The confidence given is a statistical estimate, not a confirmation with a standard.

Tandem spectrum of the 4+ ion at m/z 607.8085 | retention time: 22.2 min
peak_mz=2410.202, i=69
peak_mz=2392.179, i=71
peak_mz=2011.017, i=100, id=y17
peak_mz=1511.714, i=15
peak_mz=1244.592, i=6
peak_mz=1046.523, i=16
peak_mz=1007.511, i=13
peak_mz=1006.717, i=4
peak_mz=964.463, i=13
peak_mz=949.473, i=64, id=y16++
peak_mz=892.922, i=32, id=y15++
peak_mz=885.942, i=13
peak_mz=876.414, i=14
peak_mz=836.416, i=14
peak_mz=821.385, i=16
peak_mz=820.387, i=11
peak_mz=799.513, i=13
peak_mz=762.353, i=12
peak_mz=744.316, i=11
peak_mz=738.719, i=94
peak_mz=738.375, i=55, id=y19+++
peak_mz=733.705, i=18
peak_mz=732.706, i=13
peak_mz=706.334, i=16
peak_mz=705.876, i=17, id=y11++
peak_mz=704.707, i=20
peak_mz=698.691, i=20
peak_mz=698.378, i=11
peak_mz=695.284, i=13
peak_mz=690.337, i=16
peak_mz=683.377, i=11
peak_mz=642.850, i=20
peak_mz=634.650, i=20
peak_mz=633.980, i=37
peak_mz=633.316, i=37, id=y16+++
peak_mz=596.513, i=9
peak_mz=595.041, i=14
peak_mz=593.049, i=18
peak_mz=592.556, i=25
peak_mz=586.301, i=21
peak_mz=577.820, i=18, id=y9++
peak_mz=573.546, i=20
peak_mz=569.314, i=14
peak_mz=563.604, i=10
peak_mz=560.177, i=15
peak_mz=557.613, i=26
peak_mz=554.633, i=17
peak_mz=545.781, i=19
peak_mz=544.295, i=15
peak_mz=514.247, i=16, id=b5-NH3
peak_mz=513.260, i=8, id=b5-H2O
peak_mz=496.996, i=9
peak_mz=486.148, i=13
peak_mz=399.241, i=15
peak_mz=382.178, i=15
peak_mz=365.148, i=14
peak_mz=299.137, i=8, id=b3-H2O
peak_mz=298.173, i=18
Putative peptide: SQTTILDSGDQQKRDELTHQK
Estimated probability: 90%
Elemental formula: C99H166N32O39 | Precursor mass error: +2.4 ppm | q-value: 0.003 | Neutral mass: 2427.205 Da

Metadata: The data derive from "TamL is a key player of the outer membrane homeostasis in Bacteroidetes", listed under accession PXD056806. organism=Flavobacterium johnsoniae. Sample conditions: medium: CYE medium. The enzyme used for digestion was trypsin. Instrument for these spectra: timsTOF Pro.